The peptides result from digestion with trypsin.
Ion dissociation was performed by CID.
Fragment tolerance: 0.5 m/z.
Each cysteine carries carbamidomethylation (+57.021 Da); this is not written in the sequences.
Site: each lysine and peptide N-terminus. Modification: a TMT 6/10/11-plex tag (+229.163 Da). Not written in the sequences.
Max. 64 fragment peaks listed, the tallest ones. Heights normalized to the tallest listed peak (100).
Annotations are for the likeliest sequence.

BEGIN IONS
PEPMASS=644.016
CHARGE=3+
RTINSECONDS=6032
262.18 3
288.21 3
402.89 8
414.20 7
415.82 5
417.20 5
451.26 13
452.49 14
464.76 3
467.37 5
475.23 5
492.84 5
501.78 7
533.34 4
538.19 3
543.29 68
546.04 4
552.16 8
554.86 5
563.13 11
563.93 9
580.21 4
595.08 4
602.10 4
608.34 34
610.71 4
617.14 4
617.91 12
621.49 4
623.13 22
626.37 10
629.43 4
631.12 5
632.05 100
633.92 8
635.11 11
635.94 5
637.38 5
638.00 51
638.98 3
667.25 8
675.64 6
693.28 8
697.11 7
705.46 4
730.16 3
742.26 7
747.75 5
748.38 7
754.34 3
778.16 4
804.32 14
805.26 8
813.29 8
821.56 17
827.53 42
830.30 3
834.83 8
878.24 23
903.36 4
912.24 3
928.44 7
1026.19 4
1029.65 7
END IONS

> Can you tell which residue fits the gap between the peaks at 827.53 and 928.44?
The residue matching the gap of 100.91 is threonine (T), residue mass 101.05.

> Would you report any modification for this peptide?
No, nothing to report.

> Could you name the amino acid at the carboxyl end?
Arginine, written R.

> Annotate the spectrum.
b9-H2O++ at 543.29, p-H2O+++ at 638.00, y7+ at 827.53, b15++ at 878.24, b7++ at 451.26, b14++ at 834.83, y9+ at 1029.65, y8+ at 928.44, y2+ at 262.18, y8++ at 464.76, b6+ at 830.30

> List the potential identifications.
- AEAEAEATTPIELISR (confident)

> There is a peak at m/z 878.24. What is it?
m/z 878.24 is labelled b15++, which refers to the first 15 residues (AEAEAEATTPIELIS), charge 2+.

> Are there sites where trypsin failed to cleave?
None.

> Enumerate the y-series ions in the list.
y2, y7, y8 and y9.

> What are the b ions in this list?
b6, b7, b14 and b15.